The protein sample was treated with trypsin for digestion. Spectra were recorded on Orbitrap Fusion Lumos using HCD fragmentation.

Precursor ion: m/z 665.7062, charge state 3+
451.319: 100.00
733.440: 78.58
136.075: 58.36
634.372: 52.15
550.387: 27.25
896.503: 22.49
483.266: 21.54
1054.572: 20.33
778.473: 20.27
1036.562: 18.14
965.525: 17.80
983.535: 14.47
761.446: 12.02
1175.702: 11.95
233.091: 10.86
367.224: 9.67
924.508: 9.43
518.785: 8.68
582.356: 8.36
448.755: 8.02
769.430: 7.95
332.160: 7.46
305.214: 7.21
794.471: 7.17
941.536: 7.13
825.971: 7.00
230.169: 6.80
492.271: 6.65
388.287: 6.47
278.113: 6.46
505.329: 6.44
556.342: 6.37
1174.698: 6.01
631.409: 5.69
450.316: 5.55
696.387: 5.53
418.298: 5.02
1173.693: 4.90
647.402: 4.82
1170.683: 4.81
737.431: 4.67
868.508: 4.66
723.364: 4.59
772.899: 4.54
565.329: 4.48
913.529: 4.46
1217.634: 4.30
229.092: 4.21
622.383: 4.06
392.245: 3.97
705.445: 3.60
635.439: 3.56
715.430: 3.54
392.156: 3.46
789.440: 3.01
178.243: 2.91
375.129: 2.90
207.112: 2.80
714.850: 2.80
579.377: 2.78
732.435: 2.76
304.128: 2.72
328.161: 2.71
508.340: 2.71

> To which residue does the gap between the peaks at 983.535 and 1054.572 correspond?
The interval measures 71.037 and matches alanine (A), residue mass 71.037.

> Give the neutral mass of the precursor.
Mass (neutral) 1994.097 Da, computed as (m/z − 1.00728) × 3.

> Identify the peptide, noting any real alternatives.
{"[TMTpro]-SIEVYSAYNNVK[TMTpro]": "99%"}

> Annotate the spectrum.
136.075 [Y immonium], 229.092 [internal-NN], 278.113 [internal-YN], 305.214 [tag ion], 328.161 [internal-NNV], 392.156 [internal-YNN], 392.245 [b1], 451.319 [y1], 505.329 [b2], 550.387 [y2], 634.372 [b3], 647.402 [y3-NH3], 705.445 [a4], 715.430 [b4-H2O], 733.440 [b4], 761.446 [y4-NH3], 778.473 [y4], 868.508 [a5], 896.503 [b5], 924.508 [y5-NH3], 941.536 [y5], 965.525 [b6-H2O], 983.535 [b6], 1036.562 [b7-H2O], 1054.572 [b7], 1217.634 [b8]

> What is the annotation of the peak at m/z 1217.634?
Ion: b8. m/z: 1217.634. Corresponds to the first 8 residues (SIEVYSAY), charge 1+.

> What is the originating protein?
ATPase WRNIP1 (WRNIP1, Q96S55), residues 590 to 601.

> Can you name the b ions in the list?
b1, b2, b3, b4, b5, b6, b7 and b8.

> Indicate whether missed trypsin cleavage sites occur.
No missed cleavages.